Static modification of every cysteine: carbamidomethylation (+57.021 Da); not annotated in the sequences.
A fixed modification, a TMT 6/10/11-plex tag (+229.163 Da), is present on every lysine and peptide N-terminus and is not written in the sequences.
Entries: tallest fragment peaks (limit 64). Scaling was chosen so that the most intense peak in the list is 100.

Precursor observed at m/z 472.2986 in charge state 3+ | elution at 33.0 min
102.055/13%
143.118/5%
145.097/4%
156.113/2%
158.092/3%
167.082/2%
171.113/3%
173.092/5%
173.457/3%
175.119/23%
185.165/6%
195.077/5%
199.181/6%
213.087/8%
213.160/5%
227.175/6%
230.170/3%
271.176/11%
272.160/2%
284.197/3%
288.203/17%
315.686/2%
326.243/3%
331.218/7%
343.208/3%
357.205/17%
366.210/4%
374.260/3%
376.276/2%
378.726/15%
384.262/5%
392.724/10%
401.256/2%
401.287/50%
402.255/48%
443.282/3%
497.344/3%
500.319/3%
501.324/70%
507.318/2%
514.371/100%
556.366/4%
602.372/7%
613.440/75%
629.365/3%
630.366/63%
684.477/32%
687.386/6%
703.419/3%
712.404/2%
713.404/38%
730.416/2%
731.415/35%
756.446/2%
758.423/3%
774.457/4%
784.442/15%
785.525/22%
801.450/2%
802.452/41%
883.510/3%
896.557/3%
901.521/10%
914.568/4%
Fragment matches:
ion	m/z
y4	514.37
y5	613.44
b3	501.32
b4	630.37
y3	401.29
b2	402.26
b6	802.45
b5-H2O	713.40
b5	731.42
y6	684.48
y1	175.12
y7	785.53
y2	288.20
b6-H2O	784.44
imm E	102.06
y2-NH3	271.18
b7	901.52
b1	331.22
a4	602.37
int. LL-CO	199.18
int. LL	227.18
int. VL-CO	185.17
int. VL	213.16
int. TA	173.09
y3-NH3	384.26
int. AV-CO	143.12
int. TA-CO	145.10
a6	774.46
y8	914.57
a2	374.26
y8-H2O	896.56
y4-NH3	497.34
a5	703.42
b7-H2O	883.51
y1-NH3	158.09
int. AVL	284.20
whole tag	230.17
int. AV	171.11
int. VLL	326.24
int. TAV	272.16
y9++	507.32
ID: TAVETAVLLLR, confident, 99%
Molecular formula: C61[13C]4H116N15[15N]O18; Precursor mass error: -1.3 ppm; Explained intensity: 88%; Taxon: Homo sapiens

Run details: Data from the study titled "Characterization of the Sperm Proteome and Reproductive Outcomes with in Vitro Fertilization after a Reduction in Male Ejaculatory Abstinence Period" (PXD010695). Organism(s): Homo sapiens. The sample: material: sperm from semen; clinical group: normal. Digestion enzyme: trypsin. MS/MS on Orbitrap Fusion, fragmentation by HCD.